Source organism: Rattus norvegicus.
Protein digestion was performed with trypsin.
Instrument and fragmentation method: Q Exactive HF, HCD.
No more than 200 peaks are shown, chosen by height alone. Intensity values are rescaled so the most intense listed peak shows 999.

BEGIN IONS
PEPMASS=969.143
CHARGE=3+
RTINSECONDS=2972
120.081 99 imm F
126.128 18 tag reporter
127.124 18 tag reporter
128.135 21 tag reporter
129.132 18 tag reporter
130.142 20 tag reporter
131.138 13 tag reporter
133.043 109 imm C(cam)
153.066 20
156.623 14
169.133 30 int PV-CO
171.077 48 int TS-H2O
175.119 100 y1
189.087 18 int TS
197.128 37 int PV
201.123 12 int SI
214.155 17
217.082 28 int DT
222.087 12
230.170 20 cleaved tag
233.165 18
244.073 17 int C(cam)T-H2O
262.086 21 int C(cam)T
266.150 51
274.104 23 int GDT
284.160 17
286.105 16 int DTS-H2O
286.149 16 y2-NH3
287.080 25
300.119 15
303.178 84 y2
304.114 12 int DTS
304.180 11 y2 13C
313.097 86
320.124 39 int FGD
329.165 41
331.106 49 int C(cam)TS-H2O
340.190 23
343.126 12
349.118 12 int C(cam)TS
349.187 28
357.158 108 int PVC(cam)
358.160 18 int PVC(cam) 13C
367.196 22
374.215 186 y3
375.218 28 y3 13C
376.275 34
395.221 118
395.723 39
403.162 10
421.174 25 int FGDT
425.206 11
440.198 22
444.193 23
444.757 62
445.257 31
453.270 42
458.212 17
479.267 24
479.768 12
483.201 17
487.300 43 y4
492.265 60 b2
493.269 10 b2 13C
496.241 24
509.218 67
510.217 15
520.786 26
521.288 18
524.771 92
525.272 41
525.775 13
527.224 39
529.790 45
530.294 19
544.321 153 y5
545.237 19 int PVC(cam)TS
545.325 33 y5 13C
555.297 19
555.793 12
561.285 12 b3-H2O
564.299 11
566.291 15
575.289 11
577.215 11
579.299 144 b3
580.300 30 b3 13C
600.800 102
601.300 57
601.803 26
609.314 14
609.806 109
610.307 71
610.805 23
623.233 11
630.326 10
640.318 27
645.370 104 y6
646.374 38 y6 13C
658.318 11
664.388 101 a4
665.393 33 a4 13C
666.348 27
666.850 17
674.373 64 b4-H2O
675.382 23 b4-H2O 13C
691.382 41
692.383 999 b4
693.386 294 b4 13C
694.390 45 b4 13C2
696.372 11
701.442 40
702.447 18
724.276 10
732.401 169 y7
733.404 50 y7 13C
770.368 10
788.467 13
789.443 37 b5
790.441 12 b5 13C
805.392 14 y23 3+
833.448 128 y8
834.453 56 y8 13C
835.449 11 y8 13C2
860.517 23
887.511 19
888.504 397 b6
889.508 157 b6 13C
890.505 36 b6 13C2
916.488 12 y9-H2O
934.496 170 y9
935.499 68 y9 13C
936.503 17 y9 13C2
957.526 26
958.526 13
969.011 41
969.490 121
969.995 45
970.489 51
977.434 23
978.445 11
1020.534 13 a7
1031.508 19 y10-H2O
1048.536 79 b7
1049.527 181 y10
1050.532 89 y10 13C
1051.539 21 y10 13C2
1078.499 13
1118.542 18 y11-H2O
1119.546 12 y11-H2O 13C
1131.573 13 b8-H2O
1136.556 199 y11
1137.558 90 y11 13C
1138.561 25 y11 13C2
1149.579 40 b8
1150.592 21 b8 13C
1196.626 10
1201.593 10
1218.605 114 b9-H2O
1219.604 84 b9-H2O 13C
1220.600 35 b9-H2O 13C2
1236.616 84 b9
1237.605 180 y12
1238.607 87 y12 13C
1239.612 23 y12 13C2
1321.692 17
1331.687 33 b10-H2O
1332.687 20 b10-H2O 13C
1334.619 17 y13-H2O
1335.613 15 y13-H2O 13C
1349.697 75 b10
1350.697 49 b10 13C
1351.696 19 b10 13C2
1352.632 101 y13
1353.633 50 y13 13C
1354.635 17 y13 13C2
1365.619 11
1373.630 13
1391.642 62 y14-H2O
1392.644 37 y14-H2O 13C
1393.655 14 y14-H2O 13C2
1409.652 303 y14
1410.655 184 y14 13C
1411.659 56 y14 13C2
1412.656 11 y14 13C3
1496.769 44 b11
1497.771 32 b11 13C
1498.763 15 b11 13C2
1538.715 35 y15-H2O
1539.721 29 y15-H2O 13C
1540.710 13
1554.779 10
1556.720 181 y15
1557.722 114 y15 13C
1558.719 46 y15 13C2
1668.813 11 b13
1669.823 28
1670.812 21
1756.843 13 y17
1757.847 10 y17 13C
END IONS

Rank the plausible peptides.
(tmt)-FDSIPVC(cam)TSLFGDTSDTTSTGLAQR, almost certain